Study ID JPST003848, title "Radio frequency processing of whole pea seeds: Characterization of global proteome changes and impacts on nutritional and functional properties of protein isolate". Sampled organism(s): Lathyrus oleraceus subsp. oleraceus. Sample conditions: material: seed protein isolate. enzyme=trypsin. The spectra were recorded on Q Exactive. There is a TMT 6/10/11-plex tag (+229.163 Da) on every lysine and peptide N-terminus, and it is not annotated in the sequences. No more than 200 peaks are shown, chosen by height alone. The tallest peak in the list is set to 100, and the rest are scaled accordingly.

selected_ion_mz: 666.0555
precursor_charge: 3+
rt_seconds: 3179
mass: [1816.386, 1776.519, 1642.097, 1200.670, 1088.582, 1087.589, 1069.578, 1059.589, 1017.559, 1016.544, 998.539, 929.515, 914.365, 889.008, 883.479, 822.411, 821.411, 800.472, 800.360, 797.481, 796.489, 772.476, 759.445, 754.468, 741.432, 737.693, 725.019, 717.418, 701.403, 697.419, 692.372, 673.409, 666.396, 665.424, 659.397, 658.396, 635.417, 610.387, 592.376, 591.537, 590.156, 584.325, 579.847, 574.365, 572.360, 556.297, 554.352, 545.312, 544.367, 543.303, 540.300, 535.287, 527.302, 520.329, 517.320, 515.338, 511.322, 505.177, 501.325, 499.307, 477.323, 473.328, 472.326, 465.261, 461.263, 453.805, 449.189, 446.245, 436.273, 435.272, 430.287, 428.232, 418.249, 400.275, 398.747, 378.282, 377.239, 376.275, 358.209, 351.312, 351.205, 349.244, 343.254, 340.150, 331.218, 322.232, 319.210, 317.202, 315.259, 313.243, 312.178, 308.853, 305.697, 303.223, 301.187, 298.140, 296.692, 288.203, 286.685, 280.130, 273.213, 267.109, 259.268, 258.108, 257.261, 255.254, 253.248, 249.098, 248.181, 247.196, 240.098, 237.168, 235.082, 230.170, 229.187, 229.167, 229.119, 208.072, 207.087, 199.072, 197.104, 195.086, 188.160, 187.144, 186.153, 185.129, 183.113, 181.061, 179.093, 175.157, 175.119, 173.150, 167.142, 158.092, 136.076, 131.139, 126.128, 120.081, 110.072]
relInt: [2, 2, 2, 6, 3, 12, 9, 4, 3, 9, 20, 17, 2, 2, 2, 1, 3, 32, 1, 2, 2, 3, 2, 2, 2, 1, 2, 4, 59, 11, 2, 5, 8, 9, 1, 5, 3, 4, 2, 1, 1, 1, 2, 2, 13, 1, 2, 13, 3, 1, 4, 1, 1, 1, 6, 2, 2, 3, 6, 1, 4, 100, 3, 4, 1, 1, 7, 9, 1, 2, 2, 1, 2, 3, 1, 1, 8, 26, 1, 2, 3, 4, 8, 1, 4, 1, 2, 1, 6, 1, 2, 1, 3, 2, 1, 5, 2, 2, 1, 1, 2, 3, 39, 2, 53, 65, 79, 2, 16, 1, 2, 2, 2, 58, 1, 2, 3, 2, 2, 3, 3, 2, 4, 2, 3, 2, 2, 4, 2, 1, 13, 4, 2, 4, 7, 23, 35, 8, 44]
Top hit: IGTAEVESALVSHPK, almost certain
PTMs: only the fixed ones | Molecular formula: C83[13C]8H152N20[15N]2O27 | Calculated monoisotopic mass: 1995.1406 Da | Matched intensity: 50% | Stretches of unproven order: none
Labelled peaks: 110.072 -> H immonium, 126.128 -> tag reporter, 131.139 -> tag reporter, 185.129 -> internal AL, 229.119 -> internal EV, 230.170 -> whole tag, 237.168 -> y2++, 305.697 -> y3++, 315.259 -> a1, 343.254 -> b1, 376.275 -> y1, 398.747 -> y5++, 400.275 -> b2, 473.328 -> y2, 501.325 -> b3, 544.367 -> a4, 554.352 -> b4-H2O, 572.360 -> b4, 592.376 -> y3-H2O, 610.387 -> y3, 673.409 -> a5, 697.419 -> y4, 701.403 -> b5, 772.476 -> a6, 796.489 -> y5, 800.472 -> b6, 929.515 -> b7, 998.539 -> b8-H2O, 1016.544 -> b8, 1059.589 -> a9, 1069.578 -> b9-H2O, 1087.589 -> b9, 1200.670 -> b10